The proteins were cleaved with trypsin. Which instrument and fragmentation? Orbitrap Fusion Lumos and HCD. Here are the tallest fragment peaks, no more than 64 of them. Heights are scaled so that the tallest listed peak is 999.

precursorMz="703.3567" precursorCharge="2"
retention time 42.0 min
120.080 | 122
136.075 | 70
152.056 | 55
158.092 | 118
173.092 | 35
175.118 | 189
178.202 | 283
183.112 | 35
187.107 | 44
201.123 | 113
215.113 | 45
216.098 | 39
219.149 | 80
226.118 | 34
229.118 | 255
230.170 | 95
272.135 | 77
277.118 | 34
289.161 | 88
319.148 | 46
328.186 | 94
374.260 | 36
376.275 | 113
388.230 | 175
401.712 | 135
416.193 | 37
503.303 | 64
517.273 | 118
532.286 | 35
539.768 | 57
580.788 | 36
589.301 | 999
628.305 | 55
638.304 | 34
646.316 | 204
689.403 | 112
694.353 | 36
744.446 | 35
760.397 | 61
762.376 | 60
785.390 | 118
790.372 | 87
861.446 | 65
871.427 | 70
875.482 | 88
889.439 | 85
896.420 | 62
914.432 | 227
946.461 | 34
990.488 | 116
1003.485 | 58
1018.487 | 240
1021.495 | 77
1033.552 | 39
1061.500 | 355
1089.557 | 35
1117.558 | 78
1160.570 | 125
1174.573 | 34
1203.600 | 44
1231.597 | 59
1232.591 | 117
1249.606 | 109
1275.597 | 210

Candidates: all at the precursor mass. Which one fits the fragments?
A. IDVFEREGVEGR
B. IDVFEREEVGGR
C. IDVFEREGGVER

Answer: B
b and y ions matched: 13 for A, 16 for B and 13 for C.

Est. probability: 99%
Peak assignments: 120.080 is F immonium, 158.092 is y(1)-NH3, 175.118 is y(1), 201.123 is a(2), 215.113 is y(2)-NH3, 229.118 is b(2), 272.135 is y(3)-NH3, 277.118 is int(FE), 289.161 is y(3), 328.186 is b(3), 388.230 is y(4), 401.712 is y(7)^2+, 517.273 is y(5), 532.286 is int(VFER), 539.768 is y(9)^2+, 580.788 is y(10)-NH3^2+, 589.301 is y(10)^2+, 628.305 is y(6)-H2O, 638.304 is y(11)-NH3^2+, 646.316 is y(6), 694.353 is precursor-H2O^2+, 760.397 is b(6), 785.390 is y(7)-NH3, 861.446 is a(7), 871.427 is b(7)-H2O, 889.439 is b(7), 914.432 is y(8)-NH3, 990.488 is a(8), 1018.487 is b(8), 1061.500 is y(9)-NH3, 1089.557 is a(9), 1117.558 is b(9), 1160.570 is y(10)-NH3, 1174.573 is b(10), 1203.600 is a(11), 1231.597 is b(11), 1275.597 is y(11)-NH3